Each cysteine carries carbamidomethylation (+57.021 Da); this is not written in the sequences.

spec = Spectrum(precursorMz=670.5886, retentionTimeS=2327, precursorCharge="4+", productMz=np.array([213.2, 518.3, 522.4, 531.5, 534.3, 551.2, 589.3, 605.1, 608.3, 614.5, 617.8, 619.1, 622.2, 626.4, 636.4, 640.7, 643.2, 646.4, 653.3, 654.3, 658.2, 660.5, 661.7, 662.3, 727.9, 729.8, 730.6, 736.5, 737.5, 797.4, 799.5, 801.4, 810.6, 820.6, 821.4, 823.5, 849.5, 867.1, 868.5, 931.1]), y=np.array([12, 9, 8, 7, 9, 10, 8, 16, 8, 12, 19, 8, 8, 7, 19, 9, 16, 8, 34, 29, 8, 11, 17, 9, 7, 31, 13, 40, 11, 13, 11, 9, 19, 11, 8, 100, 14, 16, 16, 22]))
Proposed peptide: VIADKHGVQLFEDCAQAHAASINGK
Posterior probability: 99%
Elemental formula: C115H183N35O37S | Calculated monoisotopic mass: 2678.3235 Da | Share of listed intensity explained: 46% | Cleavages seen: 10 of 24 | Source protein: Aminotransferase DegT (L860_08845, A0A9X5LTF0) | Position in protein: 144-168 | Organism: Cutibacterium granulosum | Residues the ladder does not order: V1-I2, D4-V8, Q9-L10, E12-D13, C14-Q16, H18-A19, S21-K25
Peak assignments: 823.5 -> y23+++; 736.5 -> y14++; 636.4 -> a6+; 868.5 -> y9+; 797.4 -> y8+; 213.2 -> b2+; 614.5 -> y12++; 820.6 -> b8+; 660.5 -> y7+ or b12-H2O++; 799.5 -> y22+++; 518.3 -> y5+; 534.3 -> y11++ or y15-H2O+++; 589.3 -> y6+; 646.4 -> b6-H2O+; 821.4 -> b8+ M+1; 531.5 -> b10++

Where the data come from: The analysed material came from Cutibacterium granulosum DSM 20700. The proteins had been digested by trypsin. How were the spectra acquired? On Orbitrap Fusion Lumos, using CID. MS2 resolution: low (0.5 m/z tolerance).